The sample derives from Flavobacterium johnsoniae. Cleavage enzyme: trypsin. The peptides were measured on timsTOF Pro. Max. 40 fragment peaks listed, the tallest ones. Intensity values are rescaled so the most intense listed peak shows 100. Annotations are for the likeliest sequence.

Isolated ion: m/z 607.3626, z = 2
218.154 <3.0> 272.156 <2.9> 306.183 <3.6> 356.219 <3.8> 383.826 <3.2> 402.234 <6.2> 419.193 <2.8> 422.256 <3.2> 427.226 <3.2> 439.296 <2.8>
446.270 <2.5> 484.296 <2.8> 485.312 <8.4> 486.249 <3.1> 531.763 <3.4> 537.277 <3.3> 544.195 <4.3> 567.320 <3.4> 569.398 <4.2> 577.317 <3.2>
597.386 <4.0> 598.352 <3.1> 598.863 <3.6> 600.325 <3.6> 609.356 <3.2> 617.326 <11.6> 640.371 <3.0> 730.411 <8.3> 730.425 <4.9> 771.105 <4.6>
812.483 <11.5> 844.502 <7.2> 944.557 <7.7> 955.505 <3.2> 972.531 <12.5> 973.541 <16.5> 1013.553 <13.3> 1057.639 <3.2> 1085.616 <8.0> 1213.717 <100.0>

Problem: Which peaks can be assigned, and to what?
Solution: 218.154 (y2), 356.219 (internal-IEL), 402.234 (y4), 422.256 (y8++), 446.270 (b8-H2O++), 569.398 (a5), 597.386 (b5), 598.352 (parent-H2O++), 617.326 (y6), 730.411 (y7), 812.483 (b7), 955.505 (y9-NH3), 972.531 (y9), 1085.616 (y10), 1213.717 (parent)

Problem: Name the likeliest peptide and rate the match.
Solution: KIELITNPSAK
Confidence in the match: 0.99